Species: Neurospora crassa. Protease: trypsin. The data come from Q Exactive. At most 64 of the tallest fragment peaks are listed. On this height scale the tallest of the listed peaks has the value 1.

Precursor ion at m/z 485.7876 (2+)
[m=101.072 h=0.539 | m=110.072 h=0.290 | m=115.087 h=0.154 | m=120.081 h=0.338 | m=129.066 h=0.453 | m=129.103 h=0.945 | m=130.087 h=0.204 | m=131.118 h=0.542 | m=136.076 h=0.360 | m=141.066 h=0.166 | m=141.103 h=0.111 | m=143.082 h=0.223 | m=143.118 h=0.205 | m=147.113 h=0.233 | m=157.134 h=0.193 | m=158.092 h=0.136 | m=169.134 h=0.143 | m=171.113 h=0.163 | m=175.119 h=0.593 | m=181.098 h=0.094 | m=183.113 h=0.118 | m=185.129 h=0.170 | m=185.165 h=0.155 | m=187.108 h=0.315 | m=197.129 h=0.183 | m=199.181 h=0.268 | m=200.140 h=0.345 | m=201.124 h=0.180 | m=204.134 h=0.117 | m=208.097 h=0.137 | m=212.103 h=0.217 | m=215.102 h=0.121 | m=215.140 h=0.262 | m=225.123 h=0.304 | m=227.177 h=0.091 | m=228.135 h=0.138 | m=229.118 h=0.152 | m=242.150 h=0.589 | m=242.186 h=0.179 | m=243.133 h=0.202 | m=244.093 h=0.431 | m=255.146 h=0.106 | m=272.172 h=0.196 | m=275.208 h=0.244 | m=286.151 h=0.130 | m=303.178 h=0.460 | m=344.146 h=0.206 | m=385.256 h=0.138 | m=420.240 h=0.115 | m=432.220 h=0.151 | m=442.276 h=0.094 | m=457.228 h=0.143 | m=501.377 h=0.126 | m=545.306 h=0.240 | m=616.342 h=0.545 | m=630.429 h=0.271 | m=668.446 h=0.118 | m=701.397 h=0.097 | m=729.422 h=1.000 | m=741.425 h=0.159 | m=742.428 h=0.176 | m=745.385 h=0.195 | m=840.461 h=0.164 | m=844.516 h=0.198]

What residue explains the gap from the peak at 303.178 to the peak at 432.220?
The interval measures 129.042 and matches glutamate (E), residue mass 129.043.

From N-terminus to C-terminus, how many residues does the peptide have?
Its length is 8 residues.

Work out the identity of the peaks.
175.119 y1 +R, 303.178 y2 +Q, 432.220 y3 +E, 545.306 y4 +L, 616.342 y5 +A, 729.422 y6 +L, 242.150 b2 +LQ, 158.092 y1-NH3, 286.151 y2-NH3, 840.461 y7-NH3, 420.240 y7-H2O 2+, 225.123 b2-NH3, 101.072 immonium Q

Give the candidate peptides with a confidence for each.
LQLALEQR - 99%

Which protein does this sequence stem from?
Tetratricopeptide repeat protein 1 (NCU00095, Q7RYN3), residues 976 to 983.

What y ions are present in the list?
y1, y2, y3, y4, y5 and y6.

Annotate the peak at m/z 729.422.
At m/z 729.422 the ion is y6, which denotes the last 6 residues (LALEQR), charge 1+.

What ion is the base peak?
The ion y6 accounts for m/z 729.422: the last 6 residues (LALEQR), charge 1+.